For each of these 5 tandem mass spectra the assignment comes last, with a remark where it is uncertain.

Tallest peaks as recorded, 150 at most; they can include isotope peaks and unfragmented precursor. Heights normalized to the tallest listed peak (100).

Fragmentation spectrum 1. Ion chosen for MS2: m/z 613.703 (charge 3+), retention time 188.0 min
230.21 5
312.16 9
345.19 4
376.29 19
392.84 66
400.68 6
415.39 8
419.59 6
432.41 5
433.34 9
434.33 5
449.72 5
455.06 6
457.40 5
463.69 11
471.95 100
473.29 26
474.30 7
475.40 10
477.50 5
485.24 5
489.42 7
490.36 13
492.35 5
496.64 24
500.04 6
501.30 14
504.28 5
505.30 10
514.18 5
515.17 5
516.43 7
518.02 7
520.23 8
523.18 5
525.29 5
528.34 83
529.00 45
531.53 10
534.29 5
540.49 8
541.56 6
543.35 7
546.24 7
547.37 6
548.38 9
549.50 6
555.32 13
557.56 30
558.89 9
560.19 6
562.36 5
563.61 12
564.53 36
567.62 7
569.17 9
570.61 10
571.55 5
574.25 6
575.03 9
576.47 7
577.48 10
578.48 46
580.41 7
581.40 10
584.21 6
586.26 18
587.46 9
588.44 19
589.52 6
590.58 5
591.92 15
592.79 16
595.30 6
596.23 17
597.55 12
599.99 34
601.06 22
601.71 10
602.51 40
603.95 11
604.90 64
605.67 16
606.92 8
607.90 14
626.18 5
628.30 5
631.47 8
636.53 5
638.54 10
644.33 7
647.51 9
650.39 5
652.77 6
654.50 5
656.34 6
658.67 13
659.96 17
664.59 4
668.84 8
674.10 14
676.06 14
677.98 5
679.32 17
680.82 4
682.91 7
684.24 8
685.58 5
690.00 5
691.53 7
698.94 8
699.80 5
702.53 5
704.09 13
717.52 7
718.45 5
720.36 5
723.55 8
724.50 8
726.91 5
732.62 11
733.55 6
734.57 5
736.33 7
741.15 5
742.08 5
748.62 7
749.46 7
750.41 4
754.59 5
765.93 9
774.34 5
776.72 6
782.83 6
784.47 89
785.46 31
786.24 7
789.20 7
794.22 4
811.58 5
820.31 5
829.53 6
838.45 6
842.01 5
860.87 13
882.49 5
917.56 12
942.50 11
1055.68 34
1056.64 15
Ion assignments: 376.29: y1 | 473.29: y2 | 588.44: y3 | 784.47: y5 | 392.84: y5(2+) | 829.53: b5 | 942.50: b6 | 471.95: b6(2+) | 1055.68: b7 | 528.34: b7(2+) | 555.32: b3-H2O | 723.55: b11-H2O(2+) | 607.90: prec-H2O(3+) | 474.30: y2+i | 589.52: y3+i | 785.46: y5+i | 1056.64: b7+i
Best hit: [TMT6plex]-ETLQQLLPVDPK[TMT6plex] (prob. 60%)
Observed mass: 1838.087 Da

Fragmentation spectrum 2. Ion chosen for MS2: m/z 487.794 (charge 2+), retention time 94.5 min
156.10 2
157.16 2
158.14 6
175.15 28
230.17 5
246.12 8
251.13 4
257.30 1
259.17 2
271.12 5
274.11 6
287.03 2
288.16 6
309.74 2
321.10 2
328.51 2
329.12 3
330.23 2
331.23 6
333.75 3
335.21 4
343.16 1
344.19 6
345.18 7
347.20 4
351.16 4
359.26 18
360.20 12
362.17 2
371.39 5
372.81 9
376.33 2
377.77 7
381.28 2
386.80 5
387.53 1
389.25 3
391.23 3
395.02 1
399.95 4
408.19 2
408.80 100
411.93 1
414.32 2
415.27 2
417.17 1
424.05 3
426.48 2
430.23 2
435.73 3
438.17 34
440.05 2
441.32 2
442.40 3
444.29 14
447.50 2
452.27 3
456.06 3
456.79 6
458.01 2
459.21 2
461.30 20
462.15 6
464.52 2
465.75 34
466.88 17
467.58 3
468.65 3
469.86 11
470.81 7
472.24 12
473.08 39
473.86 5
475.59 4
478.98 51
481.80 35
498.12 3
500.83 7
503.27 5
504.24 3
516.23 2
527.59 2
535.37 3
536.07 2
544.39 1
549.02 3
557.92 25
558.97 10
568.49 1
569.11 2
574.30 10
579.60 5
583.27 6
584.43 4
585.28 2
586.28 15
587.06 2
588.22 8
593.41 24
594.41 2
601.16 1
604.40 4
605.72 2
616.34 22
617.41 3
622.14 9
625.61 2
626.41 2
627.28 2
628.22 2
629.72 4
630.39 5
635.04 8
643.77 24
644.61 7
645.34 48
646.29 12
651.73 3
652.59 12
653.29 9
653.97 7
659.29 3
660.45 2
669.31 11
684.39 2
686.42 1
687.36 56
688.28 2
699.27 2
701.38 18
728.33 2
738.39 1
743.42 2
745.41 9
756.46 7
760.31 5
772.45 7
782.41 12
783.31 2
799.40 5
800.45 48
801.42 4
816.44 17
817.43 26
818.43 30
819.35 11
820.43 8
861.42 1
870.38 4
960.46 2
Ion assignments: 175.15: y1 | 288.16: y2 | 472.24: y4 | 503.27: b3 | 687.36: b5 | 800.45: b6 | 669.31: b5-H2O | 782.41: b6-H2O | 331.23: a1 | 359.26: y3 or b1 | 616.34: y6 or b4 | 478.98: prec-H2O(2+) | 688.28: b5+i | 783.31: b6-H2O+i | 801.42: b6+i
Best hit: [TMT6plex]-EGSIAIR (prob. 65%)
Observed mass: 973.573 Da

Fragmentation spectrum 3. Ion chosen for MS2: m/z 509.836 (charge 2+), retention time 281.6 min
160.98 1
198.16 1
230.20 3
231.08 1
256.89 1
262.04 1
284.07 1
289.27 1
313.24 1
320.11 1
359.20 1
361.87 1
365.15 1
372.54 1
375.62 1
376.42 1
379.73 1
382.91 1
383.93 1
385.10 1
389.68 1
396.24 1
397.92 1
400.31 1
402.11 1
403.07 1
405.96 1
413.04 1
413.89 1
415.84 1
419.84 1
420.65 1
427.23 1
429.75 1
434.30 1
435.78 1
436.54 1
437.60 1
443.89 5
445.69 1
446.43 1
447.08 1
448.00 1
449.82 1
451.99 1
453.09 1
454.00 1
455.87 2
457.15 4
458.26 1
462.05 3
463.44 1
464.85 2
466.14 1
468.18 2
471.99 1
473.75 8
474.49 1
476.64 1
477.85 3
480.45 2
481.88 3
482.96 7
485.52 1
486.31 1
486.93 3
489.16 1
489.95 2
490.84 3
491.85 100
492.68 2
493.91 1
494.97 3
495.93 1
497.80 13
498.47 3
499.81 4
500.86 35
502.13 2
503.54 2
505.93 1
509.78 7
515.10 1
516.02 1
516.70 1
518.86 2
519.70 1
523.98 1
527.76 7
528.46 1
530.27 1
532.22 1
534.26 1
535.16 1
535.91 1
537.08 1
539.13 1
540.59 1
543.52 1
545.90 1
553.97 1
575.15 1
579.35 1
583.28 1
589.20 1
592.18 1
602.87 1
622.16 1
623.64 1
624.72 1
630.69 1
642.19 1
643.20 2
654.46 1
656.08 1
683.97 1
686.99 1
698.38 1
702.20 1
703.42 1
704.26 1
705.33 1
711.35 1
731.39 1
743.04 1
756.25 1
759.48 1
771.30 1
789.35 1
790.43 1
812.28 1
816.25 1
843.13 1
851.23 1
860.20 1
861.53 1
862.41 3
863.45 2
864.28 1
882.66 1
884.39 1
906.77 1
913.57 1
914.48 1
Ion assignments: -
Best hit: no reliable match
Observed mass: 1017.657 Da

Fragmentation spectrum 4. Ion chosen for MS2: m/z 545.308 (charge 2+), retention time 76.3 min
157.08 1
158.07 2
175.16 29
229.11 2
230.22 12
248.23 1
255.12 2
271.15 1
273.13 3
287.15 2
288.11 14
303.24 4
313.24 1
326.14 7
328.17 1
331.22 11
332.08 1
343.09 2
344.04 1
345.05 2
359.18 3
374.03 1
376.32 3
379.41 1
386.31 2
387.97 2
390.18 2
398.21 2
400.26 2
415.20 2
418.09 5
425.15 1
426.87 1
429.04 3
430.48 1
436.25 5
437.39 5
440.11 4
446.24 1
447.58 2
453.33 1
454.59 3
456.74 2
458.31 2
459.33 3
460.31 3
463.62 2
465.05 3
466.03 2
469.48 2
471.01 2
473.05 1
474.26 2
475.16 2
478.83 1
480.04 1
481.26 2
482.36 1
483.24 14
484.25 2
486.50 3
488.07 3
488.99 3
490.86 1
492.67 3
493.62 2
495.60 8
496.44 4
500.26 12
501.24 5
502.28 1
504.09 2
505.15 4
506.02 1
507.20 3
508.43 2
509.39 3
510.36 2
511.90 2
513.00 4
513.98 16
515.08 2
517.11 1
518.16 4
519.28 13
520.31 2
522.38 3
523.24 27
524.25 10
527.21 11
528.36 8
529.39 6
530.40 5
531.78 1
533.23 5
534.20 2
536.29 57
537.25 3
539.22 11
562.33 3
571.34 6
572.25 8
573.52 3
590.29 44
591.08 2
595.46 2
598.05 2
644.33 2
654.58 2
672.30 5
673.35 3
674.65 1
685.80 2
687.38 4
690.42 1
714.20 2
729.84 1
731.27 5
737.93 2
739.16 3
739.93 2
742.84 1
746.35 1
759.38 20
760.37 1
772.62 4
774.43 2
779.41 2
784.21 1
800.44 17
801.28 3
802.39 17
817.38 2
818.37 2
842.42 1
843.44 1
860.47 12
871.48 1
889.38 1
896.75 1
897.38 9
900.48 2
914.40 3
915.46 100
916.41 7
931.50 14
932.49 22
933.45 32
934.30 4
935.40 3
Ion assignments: 175.16: y1 | 500.26: y4 | 571.34: y5 | 672.30: y6 | 759.38: y7 | 331.22: b1 | 519.28: b3 | 590.29: b4 | 687.38: b5 | 800.44: b6 | 915.46: b7 | 158.07: y1-NH3 | 273.13: y2-NH3 | 483.24: y4-NH3 | 400.26: b2-H2O | 572.25: b4-H2O | 897.38: b7-H2O | 303.24: a1 | 390.18: a2 | 562.33: a4 | 536.29: prec-H2O(2+) | 484.25: y4-NH3+i | 520.31: b3+i | 760.37: y7+i | 801.28: b6+i | 916.41: b7+i
Best hit: [TMT6plex]-TSTAPLDR (prob. 95%)
Calculated monoisotopic mass: 1088.6029 Da | Protein's organism: Rattus norvegicus | Observed mass: 1088.601 Da | Order not fixed by the main ion series: none

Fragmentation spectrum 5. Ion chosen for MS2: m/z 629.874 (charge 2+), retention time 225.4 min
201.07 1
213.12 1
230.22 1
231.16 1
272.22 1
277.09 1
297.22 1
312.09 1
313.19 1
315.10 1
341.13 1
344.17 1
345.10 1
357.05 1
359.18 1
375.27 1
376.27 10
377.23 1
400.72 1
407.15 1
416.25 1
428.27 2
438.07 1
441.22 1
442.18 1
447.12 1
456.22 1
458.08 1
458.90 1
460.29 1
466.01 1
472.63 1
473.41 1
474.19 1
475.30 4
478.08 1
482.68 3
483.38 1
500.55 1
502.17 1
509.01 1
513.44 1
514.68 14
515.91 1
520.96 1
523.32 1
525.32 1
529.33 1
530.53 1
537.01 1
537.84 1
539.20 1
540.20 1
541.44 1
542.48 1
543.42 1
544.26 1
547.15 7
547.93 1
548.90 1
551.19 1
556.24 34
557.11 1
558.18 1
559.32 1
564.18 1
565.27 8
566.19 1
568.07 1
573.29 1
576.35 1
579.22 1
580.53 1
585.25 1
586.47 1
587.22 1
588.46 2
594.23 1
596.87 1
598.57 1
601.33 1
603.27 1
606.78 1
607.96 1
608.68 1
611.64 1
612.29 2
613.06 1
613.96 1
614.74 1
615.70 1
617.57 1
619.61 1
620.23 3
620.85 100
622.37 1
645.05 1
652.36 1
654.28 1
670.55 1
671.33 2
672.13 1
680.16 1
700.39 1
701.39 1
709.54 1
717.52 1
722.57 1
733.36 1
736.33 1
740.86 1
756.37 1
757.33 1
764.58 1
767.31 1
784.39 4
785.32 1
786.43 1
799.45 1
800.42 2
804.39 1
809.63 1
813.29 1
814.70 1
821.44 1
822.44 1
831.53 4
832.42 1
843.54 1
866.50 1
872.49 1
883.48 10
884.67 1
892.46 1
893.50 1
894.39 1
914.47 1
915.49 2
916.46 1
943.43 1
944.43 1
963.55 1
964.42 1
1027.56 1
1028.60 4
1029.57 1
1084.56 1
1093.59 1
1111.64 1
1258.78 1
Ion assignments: 376.27: y1 | 475.30: y2 | 784.39: b5 | 883.48: b6 | 620.85: prec-H2O(2+) | 377.23: y1+i | 785.32: b5+i | 884.67: b6+i
Best hit: [TMT6plex]-DQDVPVK[TMT6plex] (prob. 35%)
Observed mass: 1257.733 Da

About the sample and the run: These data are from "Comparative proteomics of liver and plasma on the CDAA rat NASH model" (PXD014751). Sample source (organism): Rattus norvegicus. The proteins were cleaved with trypsin. The fragmentation method was CID, and the measurements were made on Orbitrap Fusion Lumos. Expect fragment mass errors of up to 0.5 m/z.